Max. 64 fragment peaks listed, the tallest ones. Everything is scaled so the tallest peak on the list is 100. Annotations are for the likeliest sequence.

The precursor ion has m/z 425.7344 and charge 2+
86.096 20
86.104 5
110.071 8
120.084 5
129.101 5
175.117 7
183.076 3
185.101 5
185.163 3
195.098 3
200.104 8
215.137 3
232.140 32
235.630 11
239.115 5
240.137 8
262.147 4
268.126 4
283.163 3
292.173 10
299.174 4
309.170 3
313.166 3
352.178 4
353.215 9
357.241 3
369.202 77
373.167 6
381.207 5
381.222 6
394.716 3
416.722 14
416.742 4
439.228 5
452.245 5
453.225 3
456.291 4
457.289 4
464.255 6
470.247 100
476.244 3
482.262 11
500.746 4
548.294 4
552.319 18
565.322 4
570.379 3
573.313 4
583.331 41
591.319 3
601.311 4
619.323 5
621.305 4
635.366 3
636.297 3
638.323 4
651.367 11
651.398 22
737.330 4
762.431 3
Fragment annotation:
- 175.117: y1 +R
- 232.140: y2 +G
- 369.202: y3 +H
- 470.247: y4 +T
- 235.630: y4^2+
- 583.331: y5 +L
- 292.173: y5^2+
- 268.126: b3 +(pyro)-QGV
- 381.207: b4 +L
- 482.262: b5 +T
- 619.323: b6 +H
- 352.178: y3-17
- 452.245: y4-18
- 453.225: y4-17
- 565.322: y5-18
- 283.163: y5-18^2+
- 464.255: b5-18
- 601.311: b6-18
- 240.137: a3
- 416.722: p-18^2+
- 239.115: TH internal
- 86.096: immonium L/I
- 110.071: immonium H
Peptide: (pyro)-QGVLTHGR
Confidence: 0.95
Also possible: none close
PTMs: cyclisation to pyroglutamate on the N-terminus
Calculated monoisotopic mass: 849.4457 Da
Error: +10.0 ppm
Explained intensity: 67%
Bonds covered: 5 of 7
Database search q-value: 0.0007
Source protein: Small ribosomal subunit protein eS6 (RPS6, P62753)
Location: 65-72
Organism: Homo sapiens
Measured neutral mass: 849.454 Da

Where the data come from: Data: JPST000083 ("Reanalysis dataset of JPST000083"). The sample is from Homo sapiens. Conditions of this sample: strain: 414C2 induced pluripotent stem cell line; material: cells. The protease here was trypsin. Measured on TripleTOF 5600.